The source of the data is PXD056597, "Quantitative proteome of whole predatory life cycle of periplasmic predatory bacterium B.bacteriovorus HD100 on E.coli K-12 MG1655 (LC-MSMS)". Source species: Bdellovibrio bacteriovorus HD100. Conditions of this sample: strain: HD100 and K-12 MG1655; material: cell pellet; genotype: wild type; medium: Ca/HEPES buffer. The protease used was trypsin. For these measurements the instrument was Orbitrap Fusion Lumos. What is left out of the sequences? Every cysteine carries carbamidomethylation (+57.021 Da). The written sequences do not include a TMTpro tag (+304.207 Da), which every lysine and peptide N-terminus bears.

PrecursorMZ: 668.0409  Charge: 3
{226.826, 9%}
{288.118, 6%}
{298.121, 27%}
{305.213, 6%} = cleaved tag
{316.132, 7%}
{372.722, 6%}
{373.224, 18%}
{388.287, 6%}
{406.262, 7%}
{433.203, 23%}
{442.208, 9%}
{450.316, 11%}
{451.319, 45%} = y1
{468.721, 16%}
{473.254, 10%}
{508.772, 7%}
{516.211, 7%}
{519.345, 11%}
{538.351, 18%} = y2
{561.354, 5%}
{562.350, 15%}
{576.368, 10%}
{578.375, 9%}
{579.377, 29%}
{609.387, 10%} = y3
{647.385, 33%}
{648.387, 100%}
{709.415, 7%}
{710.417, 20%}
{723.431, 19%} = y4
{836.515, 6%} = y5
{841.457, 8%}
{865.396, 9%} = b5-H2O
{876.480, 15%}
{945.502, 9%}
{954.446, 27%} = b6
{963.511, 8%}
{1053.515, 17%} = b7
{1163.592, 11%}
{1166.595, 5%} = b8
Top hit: FDDNSAVLINASK
How sure: very strong
Modified residues: only the fixed ones | Formula: C76[13C]14H146N18[15N]4O28 | Matched intensity: 26% | Cleavages seen: 7 of 12 | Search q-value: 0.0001 | Species: Bdellovibrio bacteriovorus | Neutral mass: 2001.101 Da | Residues the ladder does not order: F1-A6
Probable co-eluting peptide: TLEPMSAEMMQK (3+, m/z 668.69): b2 519.345, y2 579.377, b3 648.387, y3 710.417, y4 841.457, b5 876.480, b6 963.511, b8 1163.592